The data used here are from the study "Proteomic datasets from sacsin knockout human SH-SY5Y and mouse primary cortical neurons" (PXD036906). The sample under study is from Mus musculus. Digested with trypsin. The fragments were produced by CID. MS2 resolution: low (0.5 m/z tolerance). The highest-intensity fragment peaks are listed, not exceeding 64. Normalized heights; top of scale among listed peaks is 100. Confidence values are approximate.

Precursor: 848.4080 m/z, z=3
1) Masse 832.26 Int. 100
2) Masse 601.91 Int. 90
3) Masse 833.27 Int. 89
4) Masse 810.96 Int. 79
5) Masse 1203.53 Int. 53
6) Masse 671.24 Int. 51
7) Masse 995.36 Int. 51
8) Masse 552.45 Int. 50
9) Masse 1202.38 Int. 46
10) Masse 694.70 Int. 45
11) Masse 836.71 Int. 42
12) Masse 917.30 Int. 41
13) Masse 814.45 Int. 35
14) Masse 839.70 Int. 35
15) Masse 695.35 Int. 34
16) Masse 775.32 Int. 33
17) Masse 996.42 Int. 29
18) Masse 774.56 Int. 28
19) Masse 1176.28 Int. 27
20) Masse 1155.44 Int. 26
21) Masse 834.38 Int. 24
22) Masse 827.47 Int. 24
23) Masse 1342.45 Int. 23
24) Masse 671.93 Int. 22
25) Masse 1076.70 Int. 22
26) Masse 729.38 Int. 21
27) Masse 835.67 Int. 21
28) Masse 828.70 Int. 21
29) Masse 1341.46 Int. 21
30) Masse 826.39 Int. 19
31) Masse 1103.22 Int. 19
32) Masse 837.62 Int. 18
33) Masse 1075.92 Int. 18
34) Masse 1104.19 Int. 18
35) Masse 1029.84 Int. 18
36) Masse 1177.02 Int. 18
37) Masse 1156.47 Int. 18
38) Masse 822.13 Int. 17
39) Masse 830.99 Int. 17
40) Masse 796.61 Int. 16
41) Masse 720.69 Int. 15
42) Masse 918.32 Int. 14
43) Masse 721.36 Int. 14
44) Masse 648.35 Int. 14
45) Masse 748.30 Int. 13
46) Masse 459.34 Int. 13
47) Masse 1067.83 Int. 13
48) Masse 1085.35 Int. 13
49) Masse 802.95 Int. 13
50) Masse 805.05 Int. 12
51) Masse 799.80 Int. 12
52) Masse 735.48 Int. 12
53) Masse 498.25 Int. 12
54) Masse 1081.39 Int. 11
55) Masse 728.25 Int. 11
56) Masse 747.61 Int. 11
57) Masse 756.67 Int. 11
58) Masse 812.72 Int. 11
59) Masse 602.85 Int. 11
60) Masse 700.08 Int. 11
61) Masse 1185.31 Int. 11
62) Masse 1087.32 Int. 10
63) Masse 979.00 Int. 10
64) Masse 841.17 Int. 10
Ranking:
* [TMT6plex]-DSN[Deamidated]GEALWVWC[Carbamidomethyl]YPSTTASLR (75%)
Observed mass: 2542.202 Da
Peak assignments: 648.35 is y6 | 832.26 is y8 | 995.36 is y9 | 498.25 is y9²⁺ | 1155.44 is y10 | 1341.46 is y11 | 671.24 is y11²⁺ | 720.69 is y12²⁺ | 917.30 is b7 | 1202.38 is b9 | 694.70 is b10²⁺ | 775.32 is b11²⁺ | 1075.92 is b17-H2O²⁺ | 1085.35 is b8-H2O or b17²⁺ | 918.32 is b7 iso1 | 996.42 is y9 iso1 | 1156.47 is y10 iso1